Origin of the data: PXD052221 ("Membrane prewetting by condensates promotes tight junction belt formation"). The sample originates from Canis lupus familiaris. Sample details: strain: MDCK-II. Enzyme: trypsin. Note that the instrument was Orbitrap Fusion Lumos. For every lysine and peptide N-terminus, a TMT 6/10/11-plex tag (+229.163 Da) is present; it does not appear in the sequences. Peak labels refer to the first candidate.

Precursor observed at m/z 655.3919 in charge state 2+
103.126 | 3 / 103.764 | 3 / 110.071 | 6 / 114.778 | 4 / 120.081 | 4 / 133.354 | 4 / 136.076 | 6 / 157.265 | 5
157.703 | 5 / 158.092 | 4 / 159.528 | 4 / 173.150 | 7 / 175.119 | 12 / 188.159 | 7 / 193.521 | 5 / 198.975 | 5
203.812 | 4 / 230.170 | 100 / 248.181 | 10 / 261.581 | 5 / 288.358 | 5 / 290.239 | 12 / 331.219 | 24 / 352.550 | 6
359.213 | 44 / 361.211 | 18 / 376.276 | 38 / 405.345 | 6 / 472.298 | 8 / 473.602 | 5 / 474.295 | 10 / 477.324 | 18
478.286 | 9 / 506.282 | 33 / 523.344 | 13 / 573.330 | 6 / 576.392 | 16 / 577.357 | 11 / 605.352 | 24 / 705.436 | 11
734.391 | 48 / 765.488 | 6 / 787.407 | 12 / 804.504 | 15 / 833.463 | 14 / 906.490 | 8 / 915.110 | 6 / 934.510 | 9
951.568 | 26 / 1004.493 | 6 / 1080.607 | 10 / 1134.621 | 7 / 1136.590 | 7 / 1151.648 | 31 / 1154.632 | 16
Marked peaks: 376.28 y1, 477.32 y2, 576.39 y3, 705.44 y4, 804.50 y5, 506.28 b2, 605.35 b3, 734.39 b4, 833.46 b5, 934.51 b6, 478.29 a2, 577.36 a3, 120.08 immonium F, 230.17 intact tag
Match: FEVEVTK
Probability: 0.75
Next best: EFVEVTK 0.20
Neutral mass: 1308.769 Da